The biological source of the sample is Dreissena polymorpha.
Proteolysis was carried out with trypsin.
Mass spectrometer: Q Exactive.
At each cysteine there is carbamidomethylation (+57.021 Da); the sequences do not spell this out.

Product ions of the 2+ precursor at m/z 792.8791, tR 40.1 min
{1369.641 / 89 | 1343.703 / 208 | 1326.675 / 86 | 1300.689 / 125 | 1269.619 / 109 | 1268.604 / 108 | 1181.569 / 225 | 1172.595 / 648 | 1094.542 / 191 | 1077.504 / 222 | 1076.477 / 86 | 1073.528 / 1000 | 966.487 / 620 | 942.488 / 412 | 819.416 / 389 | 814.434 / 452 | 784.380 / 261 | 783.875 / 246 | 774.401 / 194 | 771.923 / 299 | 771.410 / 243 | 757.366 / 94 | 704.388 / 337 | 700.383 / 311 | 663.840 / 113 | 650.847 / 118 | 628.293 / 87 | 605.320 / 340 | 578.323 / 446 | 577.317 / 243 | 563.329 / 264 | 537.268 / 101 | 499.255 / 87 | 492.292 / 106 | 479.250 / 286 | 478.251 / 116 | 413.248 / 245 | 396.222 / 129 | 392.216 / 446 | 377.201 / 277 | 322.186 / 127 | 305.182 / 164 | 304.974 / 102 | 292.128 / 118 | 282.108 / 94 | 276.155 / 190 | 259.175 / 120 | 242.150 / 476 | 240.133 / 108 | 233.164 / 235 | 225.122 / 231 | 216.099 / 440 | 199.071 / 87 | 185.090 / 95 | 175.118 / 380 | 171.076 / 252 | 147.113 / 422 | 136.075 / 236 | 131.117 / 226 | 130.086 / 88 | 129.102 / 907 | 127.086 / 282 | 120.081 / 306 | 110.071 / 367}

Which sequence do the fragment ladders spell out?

The precursor is at m/z 792.8791, its charge is 2+, and its neutral mass is 1583.744 Da.

y series, read from the C-terminus, starting from water plus a proton (19.018):
y1 147.113: +128.095 = K
y3 305.182: +158.069 = a gap, perhaps A + S, or G + T
y4 392.216: +87.034 = S
y6 605.320: +213.104 = a gap, perhaps G + R, or N + V
y7 704.388: +99.068 = V
y8 819.416: +115.028 = D
y9 966.487: +147.071 = F
y10 1094.542: +128.055 = Q
y11 1181.569: +87.027 = S
y12 1268.604: +87.035 = S
y13 1369.641: +101.037 = T
Spacing between the final y ion and MH+: 215.11 = a gap, perhaps K + S, or N + T, or Q + S

Combined: [gap 215.11]TSSQFDV[gap 213.104]S[gap 158.069]K. These steps give only the mass of each gap.

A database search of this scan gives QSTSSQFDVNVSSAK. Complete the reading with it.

215.11 = QS (calculated 215.091)
213.104 = NV (calculated 213.111)
158.069 = SA (calculated 158.069)
Calculated mass 1583.743 Da; observed 1583.744 Da.

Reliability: firm, 99%
Assignments:
120.081  Imm-F
129.102  y1-H2O
130.086  y1-NH3
147.113  y1
199.071  b2-NH3
216.099  b2
305.182  y3
392.216  y4
605.320  y6
704.388  y7
783.875  parent-H2O 2+
784.380  parent-H2O 2+ M+1
819.416  y8
966.487  y9
1076.477  b10-H2O
1077.504  y10-NH3
1094.542  y10
1181.569  y11
1268.604  y12
1369.641  y13